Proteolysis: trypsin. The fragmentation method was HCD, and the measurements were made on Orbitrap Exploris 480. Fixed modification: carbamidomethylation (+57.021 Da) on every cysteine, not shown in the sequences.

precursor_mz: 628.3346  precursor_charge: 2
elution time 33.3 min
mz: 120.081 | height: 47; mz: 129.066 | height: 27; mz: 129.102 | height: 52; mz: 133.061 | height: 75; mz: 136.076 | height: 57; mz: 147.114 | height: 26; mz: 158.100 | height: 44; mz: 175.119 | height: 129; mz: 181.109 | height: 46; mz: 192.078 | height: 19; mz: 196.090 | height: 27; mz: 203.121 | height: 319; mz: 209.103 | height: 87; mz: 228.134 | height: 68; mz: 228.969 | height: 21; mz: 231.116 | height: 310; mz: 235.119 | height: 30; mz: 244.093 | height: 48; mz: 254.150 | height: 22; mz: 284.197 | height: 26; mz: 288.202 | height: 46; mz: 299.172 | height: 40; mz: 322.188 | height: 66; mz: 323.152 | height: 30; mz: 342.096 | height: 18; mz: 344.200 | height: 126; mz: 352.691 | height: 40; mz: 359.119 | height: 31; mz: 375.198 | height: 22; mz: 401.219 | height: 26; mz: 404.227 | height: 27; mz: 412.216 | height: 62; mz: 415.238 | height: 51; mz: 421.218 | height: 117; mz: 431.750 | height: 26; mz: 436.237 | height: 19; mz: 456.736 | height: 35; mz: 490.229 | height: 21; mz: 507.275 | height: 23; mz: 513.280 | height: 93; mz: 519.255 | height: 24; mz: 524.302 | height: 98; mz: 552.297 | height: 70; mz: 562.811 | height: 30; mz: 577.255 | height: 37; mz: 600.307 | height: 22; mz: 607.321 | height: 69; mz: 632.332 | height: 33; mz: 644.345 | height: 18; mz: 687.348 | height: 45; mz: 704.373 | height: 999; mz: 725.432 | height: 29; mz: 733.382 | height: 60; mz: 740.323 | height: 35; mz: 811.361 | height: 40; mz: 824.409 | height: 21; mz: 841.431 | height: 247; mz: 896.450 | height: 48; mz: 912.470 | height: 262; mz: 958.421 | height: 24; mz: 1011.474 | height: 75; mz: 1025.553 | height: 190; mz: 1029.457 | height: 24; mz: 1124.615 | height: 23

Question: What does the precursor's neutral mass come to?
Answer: Using (m/z − 1.00728) × 2, the mass is 1254.655 Da.

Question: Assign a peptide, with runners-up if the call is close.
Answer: MVIAHPGVFER (near certain, 98%)

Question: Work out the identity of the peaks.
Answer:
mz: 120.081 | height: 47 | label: imm F; mz: 129.066 | height: 27 | label: n/a; mz: 129.102 | height: 52 | label: n/a; mz: 133.061 | height: 75 | label: n/a; mz: 136.076 | height: 57 | label: n/a; mz: 147.114 | height: 26 | label: n/a; mz: 158.100 | height: 44 | label: n/a; mz: 175.119 | height: 129 | label: y(1); mz: 181.109 | height: 46 | label: int AH-CO; mz: 192.078 | height: 19 | label: n/a; mz: 196.090 | height: 27 | label: n/a; mz: 203.121 | height: 319 | label: a(2); mz: 209.103 | height: 87 | label: int AH; mz: 228.134 | height: 68 | label: n/a; mz: 228.969 | height: 21 | label: n/a; mz: 231.116 | height: 310 | label: b(2); mz: 235.119 | height: 30 | label: int HP; mz: 244.093 | height: 48 | label: n/a; mz: 254.150 | height: 22 | label: int PGV; mz: 284.197 | height: 26 | label: int VIA; mz: 288.202 | height: 46 | label: n/a; mz: 299.172 | height: 40 | label: n/a; mz: 322.188 | height: 66 | label: int IAH; mz: 323.152 | height: 30 | label: n/a; mz: 342.096 | height: 18 | label: n/a; mz: 344.200 | height: 126 | label: b(3); mz: 352.691 | height: 40 | label: y(6) 2+; mz: 359.119 | height: 31 | label: n/a; mz: 375.198 | height: 22 | label: n/a; mz: 401.219 | height: 26 | label: int PGVF; mz: 404.227 | height: 27 | label: n/a; mz: 412.216 | height: 62 | label: y(7)-H2O 2+; mz: 415.238 | height: 51 | label: b(4); mz: 421.218 | height: 117 | label: y(7) 2+; mz: 431.750 | height: 26 | label: n/a; mz: 436.237 | height: 19 | label: n/a; mz: 456.736 | height: 35 | label: y(8) 2+; mz: 490.229 | height: 21 | label: n/a; mz: 507.275 | height: 23 | label: n/a; mz: 513.280 | height: 93 | label: y(9) 2+; mz: 519.255 | height: 24 | label: n/a; mz: 524.302 | height: 98 | label: a(5); mz: 552.297 | height: 70 | label: b(5); mz: 562.811 | height: 30 | label: y(10) 2+; mz: 577.255 | height: 37 | label: n/a; mz: 600.307 | height: 22 | label: n/a; mz: 607.321 | height: 69 | label: y(5); mz: 632.332 | height: 33 | label: n/a; mz: 644.345 | height: 18 | label: n/a; mz: 687.348 | height: 45 | label: y(6)-NH3; mz: 704.373 | height: 999 | label: y(6); mz: 725.432 | height: 29 | label: n/a; mz: 733.382 | height: 60 | label: n/a; mz: 740.323 | height: 35 | label: n/a; mz: 811.361 | height: 40 | label: n/a; mz: 824.409 | height: 21 | label: y(7)-NH3; mz: 841.431 | height: 247 | label: y(7); mz: 896.450 | height: 48 | label: n/a; mz: 912.470 | height: 262 | label: y(8); mz: 958.421 | height: 24 | label: n/a; mz: 1011.474 | height: 75 | label: n/a; mz: 1025.553 | height: 190 | label: y(9); mz: 1029.457 | height: 24 | label: n/a; mz: 1124.615 | height: 23 | label: y(10)

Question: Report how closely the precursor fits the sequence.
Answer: m/z calculated: 628.3344. Resulting error: +0.3 ppm.

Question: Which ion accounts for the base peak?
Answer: The annotation at m/z 704.373 is y(6), which stands for the last 6 residues (PGVFER), charge 1+.

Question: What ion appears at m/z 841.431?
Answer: That peak, m/z 841.431, is y(7): the last 7 residues (HPGVFER), charge 1+.

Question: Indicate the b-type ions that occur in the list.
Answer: b2, b3, b4 and b5.